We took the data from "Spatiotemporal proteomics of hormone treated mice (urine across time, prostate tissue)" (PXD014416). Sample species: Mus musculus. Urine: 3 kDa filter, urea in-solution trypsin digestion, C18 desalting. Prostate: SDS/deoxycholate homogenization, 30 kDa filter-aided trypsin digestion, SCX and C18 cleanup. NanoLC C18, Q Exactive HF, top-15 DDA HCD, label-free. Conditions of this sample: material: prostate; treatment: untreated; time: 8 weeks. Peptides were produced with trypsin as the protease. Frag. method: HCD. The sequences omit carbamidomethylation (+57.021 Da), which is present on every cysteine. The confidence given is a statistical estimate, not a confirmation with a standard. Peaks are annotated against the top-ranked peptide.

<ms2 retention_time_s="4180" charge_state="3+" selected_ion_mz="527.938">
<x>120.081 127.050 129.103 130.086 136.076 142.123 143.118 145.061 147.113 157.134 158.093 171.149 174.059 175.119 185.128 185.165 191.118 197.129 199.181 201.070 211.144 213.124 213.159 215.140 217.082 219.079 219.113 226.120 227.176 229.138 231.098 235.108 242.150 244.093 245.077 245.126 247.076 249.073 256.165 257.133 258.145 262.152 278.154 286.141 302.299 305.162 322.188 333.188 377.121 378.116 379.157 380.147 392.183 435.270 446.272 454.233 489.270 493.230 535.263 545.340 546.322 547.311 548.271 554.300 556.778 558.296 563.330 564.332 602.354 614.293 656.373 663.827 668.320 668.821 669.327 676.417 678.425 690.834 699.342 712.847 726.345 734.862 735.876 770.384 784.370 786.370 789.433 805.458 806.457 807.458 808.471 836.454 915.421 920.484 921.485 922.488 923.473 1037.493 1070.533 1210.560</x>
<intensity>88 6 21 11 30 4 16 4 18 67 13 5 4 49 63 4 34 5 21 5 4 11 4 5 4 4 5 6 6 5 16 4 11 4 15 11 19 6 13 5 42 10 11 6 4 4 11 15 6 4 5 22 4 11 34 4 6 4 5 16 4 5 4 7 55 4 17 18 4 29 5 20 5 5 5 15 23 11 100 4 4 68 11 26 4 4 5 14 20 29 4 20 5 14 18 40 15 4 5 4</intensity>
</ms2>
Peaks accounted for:
- y_1, 175.119
- y_2, 262.152
- y_3, 333.188
- y_4, 446.272
- y_5, 545.340
- y_11++, 614.293
- y_12++, 663.827
- y_13++, 699.342
- y_14++, 734.862
- b_2, 185.128
- b_3, 256.165
- y_1-NH3, 158.093
- y_2-NH3, 245.126
- y_6-NH3, 656.373
- y_11-NH3, 1210.560
- y_13-NH3++, 690.834
- y_14-NH3++, 726.345
- a_2, 157.134
- internal-AAV, 242.150
- internal-AAVD[+21.9819], 379.157
Best candidate: LAAVDATMNQVLASR + a sodium ion in place of a proton (+21.982 Da) (site open)
Confidence in the match: good, 90%
Protein's organism: Mus musculus